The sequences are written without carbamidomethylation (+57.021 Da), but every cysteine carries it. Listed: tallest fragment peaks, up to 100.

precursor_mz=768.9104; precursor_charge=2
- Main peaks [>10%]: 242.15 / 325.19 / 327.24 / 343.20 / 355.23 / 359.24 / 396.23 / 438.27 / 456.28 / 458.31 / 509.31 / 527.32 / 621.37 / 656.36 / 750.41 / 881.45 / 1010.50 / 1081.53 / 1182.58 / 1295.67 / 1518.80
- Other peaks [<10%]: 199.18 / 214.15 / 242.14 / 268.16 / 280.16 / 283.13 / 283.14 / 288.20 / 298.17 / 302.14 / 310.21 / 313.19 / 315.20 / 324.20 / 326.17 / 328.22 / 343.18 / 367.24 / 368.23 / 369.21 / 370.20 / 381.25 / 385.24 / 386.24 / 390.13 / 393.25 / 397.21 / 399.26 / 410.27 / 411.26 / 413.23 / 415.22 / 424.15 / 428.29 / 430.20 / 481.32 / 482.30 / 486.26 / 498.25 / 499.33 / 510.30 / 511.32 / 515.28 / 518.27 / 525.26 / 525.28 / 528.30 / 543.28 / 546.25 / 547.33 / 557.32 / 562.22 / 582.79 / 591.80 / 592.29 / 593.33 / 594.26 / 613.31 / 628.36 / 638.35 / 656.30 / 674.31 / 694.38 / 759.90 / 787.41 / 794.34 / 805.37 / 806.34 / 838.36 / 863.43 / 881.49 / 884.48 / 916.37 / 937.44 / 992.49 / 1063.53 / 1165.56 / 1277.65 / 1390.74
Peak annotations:
mz,ion
214.15,a_3
242.15,b_3
288.20,y_2
302.14,TAE internal
310.21,IIT-H2O internal
327.24,a_4
328.22,IIT internal
355.23,b_4
359.24,y_3
385.24,GIIT internal
390.13,EME internal
399.26,IITA internal
415.22,ITAE internal
424.15,MEY internal
428.29,a_5
438.27,b_5-H2O
456.28,b_5
458.31,y_4
509.31,b_6-H2O
527.32,b_6
582.79,y_10-H2O++
591.80,y_10++
621.37,y_5
628.36,a_7
638.35,b_7-H2O
656.36,b_7
750.41,y_6
759.90,precursor-H2O++
787.41,b_8
863.43,y_7-H2O
881.45,y_7
992.49,y_8-H2O
1010.50,y_8
1063.53,y_9-H2O
1081.53,y_9
1165.56,y_10-NH3
1182.58,y_10
1277.65,y_11-H2O
1295.67,y_11
1390.74,y_12-H2O
Interpretation: AGIITAEMEYVAIR [firm]
PTMs: none | Calculated monoisotopic mass: 1535.8018 Da | Error: +2.9 ppm | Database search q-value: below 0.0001 | Protein match: Phosphomethylpyrimidine synthase (thiC, B8GX84) | Species: Caulobacter vibrioides | Residues the ladder does not order: A1-I3, I13-R14

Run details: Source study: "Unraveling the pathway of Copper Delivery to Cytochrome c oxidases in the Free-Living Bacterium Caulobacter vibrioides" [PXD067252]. Taxonomy: Caulobacter vibrioides NA1000. Experimental condition: strain: NA1000; material: whole cells. The protease used was trypsin. The mass spectrometer was timsTOF Pro.